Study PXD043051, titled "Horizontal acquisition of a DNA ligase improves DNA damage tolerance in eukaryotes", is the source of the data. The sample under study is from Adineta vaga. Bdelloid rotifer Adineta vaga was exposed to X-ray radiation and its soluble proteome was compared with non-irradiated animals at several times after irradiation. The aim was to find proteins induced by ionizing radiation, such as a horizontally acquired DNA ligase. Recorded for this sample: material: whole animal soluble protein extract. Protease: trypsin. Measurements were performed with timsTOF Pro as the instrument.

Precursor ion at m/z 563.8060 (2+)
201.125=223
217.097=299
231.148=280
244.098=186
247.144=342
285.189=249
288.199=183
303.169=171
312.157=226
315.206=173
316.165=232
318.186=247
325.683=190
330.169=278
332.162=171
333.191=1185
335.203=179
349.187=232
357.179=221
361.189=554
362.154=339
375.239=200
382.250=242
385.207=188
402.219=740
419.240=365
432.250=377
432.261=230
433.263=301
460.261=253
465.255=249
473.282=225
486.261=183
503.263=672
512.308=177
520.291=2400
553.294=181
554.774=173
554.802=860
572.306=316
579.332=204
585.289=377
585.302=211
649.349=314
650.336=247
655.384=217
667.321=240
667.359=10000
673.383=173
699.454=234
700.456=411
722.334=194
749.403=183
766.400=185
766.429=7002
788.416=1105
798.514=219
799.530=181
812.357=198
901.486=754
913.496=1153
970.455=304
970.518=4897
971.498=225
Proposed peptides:
* GVGFVFTMLR (secure)
Modifications: none; Molecular formula: C53H83N13O12S; Monoisotopic mass: 1125.6005 Da; Matched intensity: 72%; Cleavages seen: 7 of 9; Precursor neutral mass: 1125.597 Da
Annotated peaks: 247.144 = internal FV | 288.199 = y2 | 333.191 = a4 | 361.189 = b4 | 402.219 = y3-NH3 | 419.240 = y3 | 432.261 = a5 | 460.261 = b5 | 503.263 = y4-NH3 | 520.291 = y4 | 554.802 = precursor-H2O++ | 649.349 = y5-H2O | 650.336 = y5-NH3 | 667.359 = y5 | 749.403 = y6-NH3 | 766.429 = y6 | 913.496 = y7 | 970.518 = y8